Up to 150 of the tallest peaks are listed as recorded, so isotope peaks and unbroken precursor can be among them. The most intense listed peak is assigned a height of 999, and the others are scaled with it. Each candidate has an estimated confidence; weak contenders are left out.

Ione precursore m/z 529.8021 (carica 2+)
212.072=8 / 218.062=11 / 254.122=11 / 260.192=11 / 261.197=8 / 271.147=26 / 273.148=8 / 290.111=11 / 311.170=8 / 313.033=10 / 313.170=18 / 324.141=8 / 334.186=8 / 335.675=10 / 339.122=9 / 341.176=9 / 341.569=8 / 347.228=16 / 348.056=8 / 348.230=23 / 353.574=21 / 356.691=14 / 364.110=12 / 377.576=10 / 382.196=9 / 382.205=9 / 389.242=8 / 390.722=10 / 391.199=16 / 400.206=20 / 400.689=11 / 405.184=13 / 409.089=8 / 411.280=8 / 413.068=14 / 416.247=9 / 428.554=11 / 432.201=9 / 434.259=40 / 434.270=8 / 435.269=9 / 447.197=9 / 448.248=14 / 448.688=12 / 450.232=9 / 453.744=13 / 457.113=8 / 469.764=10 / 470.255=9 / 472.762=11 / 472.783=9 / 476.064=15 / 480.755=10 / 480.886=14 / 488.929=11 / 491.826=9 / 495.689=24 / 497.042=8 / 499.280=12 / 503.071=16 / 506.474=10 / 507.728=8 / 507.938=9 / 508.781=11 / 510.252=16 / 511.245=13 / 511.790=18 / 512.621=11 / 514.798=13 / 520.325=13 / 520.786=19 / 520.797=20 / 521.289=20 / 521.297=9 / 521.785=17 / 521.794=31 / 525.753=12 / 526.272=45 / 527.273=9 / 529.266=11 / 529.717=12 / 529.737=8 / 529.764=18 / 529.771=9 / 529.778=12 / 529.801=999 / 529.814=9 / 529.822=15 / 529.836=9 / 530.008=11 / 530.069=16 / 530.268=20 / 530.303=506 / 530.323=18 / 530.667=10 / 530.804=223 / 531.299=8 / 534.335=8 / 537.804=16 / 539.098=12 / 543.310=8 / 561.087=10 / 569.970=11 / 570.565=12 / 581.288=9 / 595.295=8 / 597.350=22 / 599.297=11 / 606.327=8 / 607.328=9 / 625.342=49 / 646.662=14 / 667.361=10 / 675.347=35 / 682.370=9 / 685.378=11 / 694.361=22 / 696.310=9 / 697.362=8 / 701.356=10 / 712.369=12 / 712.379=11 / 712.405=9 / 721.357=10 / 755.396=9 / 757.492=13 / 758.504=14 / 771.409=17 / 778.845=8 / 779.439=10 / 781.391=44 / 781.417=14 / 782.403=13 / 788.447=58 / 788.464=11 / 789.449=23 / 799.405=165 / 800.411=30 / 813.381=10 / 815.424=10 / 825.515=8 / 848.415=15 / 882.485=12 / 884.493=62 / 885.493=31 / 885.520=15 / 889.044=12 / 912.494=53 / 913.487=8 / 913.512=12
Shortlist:
1. NRPGTVSSLK | 99%
Modified residues: none | Chemical formula: C44H79N15O15 | Calculated mass: 1057.5880 Da | Share of listed intensity explained: 47% | Backbone bonds with an ion: 7 of 9 | From protein: Protein DEK (Dek, Q7TNV0) | Observed mass: 1057.590 Da | Residues whose order the peaks leave open: P3-T5
Marked peaks:
m/z 260.19: y2
m/z 347.23: y3
m/z 434.26: y4
m/z 788.45: y8
m/z 472.78: y9²⁺
m/z 271.15: b2
m/z 526.27: b5
m/z 625.34: b6
m/z 313.17: b6²⁺
m/z 712.37: b7
m/z 356.69: b7²⁺
m/z 799.41: b8
m/z 400.21: b8²⁺
m/z 912.49: b9
m/z 416.25: y4-H2O
m/z 771.41: y8-NH3
m/z 254.12: b2-NH3
m/z 607.33: b6-H2O
m/z 694.36: b7-H2O
m/z 781.39: b8-H2O
m/z 391.20: b8-H2O²⁺
m/z 597.35: a6
m/z 884.49: a9
m/z 520.80: precursor-H2O²⁺
m/z 521.29: precursor-NH3²⁺
m/z 529.80: precursor²⁺
m/z 521.30: precursor-H2O²⁺ M+1
m/z 527.27: b5 M+1
m/z 789.45: y8 M+1
m/z 800.41: b8 M+1
m/z 885.49: a9 M+1

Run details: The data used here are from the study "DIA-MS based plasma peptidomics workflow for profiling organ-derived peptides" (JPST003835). Derived from Mus musculus. Recorded for this sample: material: kidney; extract: endogenous peptide extract. Protease: none. Source instrument: timsTOF HT.